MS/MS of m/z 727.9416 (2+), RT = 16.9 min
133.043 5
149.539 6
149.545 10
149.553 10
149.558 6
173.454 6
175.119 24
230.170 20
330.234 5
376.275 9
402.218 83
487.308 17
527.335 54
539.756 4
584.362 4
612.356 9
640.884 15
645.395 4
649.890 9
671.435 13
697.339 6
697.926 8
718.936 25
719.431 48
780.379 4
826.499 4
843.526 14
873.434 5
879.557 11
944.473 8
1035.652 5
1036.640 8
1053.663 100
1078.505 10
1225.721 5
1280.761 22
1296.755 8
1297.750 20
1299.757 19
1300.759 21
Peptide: [TMT6plex]-GDPLPVK[TMT6plex]DR
Confidence: 0.90
Chemical formula: C59[13C]8H113N15[15N]2O18
Calculated monoisotopic mass: 1453.8659 Da
Precursor error: +1.9 ppm
Backbone bonds with an ion: 3 of 8
Protein match: Ropporin-1-like protein (ROPN1L, Q96C74)
Organism: Homo sapiens
Measured neutral mass: 1453.869 Da
Residues whose order the peaks leave open: G1-D2, P3-L4, P5-D8
Peak identities: 175.12 y1, 230.17 whole tag, 402.22 b2, 527.34 y7++, 612.36 b4, 640.88 b8++, 718.94 precursor-H2O++, 719.43 precursor-NH3++, 826.50 y5-NH3, 843.53 y5, 1035.65 y7-H2O, 1036.64 y7-NH3, 1053.66 y7, 1280.76 b8
Another precursor seems to contribute: [TMT6plex]-TGVPC[Carbamidomethyl]EAC[Carbamidomethyl]PSNC[Carbamidomethyl]EDK[TMT6plex]/3 at m/z 728.01, with 376.28 y1, 487.31 b3, 584.36 b4, 780.38 y4, 873.43 b6, 944.47 b7, 1078.51 y7

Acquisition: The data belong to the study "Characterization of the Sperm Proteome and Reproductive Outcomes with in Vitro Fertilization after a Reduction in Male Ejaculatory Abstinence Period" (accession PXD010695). The analysed material came from Homo sapiens. Recorded for this sample: material: sperm from semen; clinical group: normal. The proteins underwent trypsin digestion. MS instrument: Orbitrap Fusion | fragmentation: HCD.